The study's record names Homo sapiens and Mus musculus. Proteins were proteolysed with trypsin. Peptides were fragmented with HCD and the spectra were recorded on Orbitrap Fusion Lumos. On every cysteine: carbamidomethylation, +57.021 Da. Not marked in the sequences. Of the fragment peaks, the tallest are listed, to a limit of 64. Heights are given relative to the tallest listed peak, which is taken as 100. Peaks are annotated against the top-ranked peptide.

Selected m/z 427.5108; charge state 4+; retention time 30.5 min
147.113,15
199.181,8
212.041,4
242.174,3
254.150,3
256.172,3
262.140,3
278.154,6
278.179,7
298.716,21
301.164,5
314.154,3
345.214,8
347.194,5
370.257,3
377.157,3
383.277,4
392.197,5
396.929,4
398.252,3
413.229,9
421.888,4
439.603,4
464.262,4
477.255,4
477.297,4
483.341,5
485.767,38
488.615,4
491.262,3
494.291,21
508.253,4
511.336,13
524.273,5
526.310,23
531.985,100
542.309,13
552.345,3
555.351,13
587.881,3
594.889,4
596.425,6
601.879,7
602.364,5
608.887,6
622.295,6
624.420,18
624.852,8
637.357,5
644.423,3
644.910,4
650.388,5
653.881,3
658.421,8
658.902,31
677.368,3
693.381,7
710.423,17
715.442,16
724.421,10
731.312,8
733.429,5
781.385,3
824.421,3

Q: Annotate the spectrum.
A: [(531.985, "y13^3"), (485.767, "y8^2"), (494.291, "y12^3"), (624.420, "b5"), (715.442, "b12^2"), (147.113, "y1"), (542.309, "y9^2"), (511.336, "b4"), (199.181, "a2"), (658.421, "b11^2"), (278.154, "y2"), (596.425, "a5"), (608.887, "b10^2"), (483.341, "a4"), (392.197, "y3"), (477.297, "b12^3"), (477.255, "y8-NH3^2"), (383.277, "b3"), (653.881, "y11-H2O^2"), (491.262, "y4"), (677.368, "y6"), (256.172, "b4^2"), (398.252, "internal LRQ")]

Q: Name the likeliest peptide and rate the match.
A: ILRQLIHRSVVNMK - confident, 99%

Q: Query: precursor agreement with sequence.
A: +0.2 ppm, based on a calculated m/z of 427.5107.

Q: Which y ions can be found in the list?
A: y1, y2, y3, y4, y6, y8, y9, y12 and y13.